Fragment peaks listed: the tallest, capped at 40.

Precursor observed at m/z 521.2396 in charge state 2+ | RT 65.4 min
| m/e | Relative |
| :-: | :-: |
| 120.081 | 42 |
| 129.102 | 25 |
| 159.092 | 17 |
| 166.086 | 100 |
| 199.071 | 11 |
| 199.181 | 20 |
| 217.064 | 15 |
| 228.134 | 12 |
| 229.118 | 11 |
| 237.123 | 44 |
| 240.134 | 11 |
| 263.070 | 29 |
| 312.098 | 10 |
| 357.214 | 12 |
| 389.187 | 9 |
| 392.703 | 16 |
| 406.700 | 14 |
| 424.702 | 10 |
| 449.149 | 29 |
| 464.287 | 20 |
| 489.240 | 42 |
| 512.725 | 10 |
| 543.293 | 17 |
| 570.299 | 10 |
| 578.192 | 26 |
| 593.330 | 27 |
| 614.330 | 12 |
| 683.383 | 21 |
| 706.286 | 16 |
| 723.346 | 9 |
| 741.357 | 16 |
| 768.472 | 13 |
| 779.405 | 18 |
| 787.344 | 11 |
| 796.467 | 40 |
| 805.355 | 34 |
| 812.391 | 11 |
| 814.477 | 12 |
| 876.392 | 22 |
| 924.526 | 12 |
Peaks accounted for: 120.081 (imm. F) | 159.092 (imm. W) | 166.086 (y1) | 199.071 (b2-CH4SO) | 237.123 (y2) | 263.070 (b2) | 357.214 (int. EKV) | 449.149 (b3) | 464.287 (y4) | 489.240 (precursor-CH4SO++) | 512.725 (precursor-NH3++) | 543.293 (int. WEKV) | 578.192 (b4) | 593.330 (y5) | 706.286 (b5) | 741.357 (b6-CH4SO) | 779.405 (y6) | 787.344 (b6-H2O) | 805.355 (b6) | 812.391 (b7-CH4SO) | 876.392 (b7)
Suggested sequence: M[+15.9949]DWEKVAF (confidence 99%)
Modified residues: oxidation on M1
Formula: C48H68N10O14S
Monoisotopic mass: 1040.4637 Da
Error: +0.9 ppm
Share of listed intensity explained: 66%
Backbone bonds with an ion: 6 of 7
From protein: Nucleolar transcription factor 1 (UBTF, P17480)
Residues: 53-60
Precursor neutral mass: 1040.465 Da
Residues the ladder does not order: M1-D2
Likely co-fragmented peptide: ADNLRLIQV [z=2] - 570.299 (b5) | 683.383 (b6) | 796.467 (b7) | 924.526 (b8)

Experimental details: Sampled organism(s): Homo sapiens. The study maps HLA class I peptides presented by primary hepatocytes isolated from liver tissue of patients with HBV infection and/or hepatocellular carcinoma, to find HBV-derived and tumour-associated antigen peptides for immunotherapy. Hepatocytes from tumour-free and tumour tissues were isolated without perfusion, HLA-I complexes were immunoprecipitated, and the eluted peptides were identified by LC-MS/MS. No digest: the peptides were measured without adding a protease. Instrument = Orbitrap Fusion Lumos; fragmentation = HCD.